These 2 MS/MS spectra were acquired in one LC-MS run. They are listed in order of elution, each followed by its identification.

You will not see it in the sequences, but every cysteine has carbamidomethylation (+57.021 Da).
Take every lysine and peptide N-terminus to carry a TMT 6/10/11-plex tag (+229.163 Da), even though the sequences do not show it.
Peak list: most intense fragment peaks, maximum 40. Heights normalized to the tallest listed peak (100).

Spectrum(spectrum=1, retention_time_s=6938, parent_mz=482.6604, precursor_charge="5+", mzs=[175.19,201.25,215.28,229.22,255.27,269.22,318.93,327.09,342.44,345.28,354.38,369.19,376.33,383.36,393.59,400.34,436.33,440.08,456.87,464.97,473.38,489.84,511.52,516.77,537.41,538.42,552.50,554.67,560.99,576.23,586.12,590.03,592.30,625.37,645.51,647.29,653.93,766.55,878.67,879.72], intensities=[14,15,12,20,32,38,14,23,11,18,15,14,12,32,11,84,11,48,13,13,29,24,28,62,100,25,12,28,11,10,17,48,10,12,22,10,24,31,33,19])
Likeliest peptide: GIHVEIPGAQAESLGPLQVAR plus a calcium ion in place of two protons (+37.947 Da), site not determined
P(correct): 90%
Observed mass: 2408.266 Da
Fragment matches: 175.19: y1, 229.22: y2-NH3, 269.22: b3(2+), 318.93: b4(2+), 342.44: y6(2+), 345.28: y3, 383.36: b5(2+), 400.34: b2, 440.08: b6(2+), 473.38: y4, 516.77: b8(2+), 537.41: b3, 538.42: b3 isotope, 552.50: b9(2+), 554.67: y10(2+), 590.03: y11(2+), 653.93: y12(2+), 766.55: y15(2+), 878.67: b6, 879.72: b6 isotope

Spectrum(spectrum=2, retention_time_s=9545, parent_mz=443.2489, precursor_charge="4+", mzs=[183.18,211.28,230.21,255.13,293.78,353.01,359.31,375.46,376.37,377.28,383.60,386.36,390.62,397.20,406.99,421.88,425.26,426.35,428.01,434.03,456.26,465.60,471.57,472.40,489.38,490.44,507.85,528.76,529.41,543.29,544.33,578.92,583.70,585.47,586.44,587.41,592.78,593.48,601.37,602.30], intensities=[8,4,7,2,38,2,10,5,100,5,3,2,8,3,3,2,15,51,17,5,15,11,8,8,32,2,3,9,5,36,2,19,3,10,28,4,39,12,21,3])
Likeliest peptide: EIELDFAVPLK with a calcium ion in place of two protons (+37.947 Da); the site is not settled
P(correct): 90%
Protein match: Titin (Ttn, A2ASS6); Observed mass: 1768.966 Da
Fragment matches: 293.78: y3(2+), 359.31: b1, 376.37: y1, 377.28: y1 isotope, 425.26: b5-H2O(2+), 489.38: y2, 490.44: y2 isotope, 507.85: b6(2+), 528.76: y7(2+), 543.29: b7(2+), 585.47: y8(2+), 586.44: y3, 587.41: y3 isotope, 592.78: b8(2+), 601.37: b3, 602.30: b3 isotope

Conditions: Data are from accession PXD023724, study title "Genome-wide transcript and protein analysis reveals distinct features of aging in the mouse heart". The sample was taken from Mus musculus. Cross-sectional aging study of hearts from genetically diverse Diversity Outbred mice at 6, 12 and 18 months of age, combining transcriptome and TMT proteome data to find age-related changes and genetic loci modulating them. Ten mice of mixed age and sex were labelled per TMT 10-plex batch, and each batch was fractionated. Whole hearts lysed in SDS buffer, reduced/alkylated, methanol/chloroform precipitated, Lys-C/trypsin digested, TMT 10-plex labelled, basic reversed-phase fractionated into 24 fractions, LC-MS/MS on Orbitrap Fusion. Sample details: strain: Diversity Outbred; material: heart; mixed in run: 10 mice of ages 6, 12 and 18 months, both sexes. The digest was prepared with trypsin. Acquisition details: instrument Orbitrap Fusion, fragmentation CID. Fragments were measured at unit resolution, so match them within 0.5 m/z.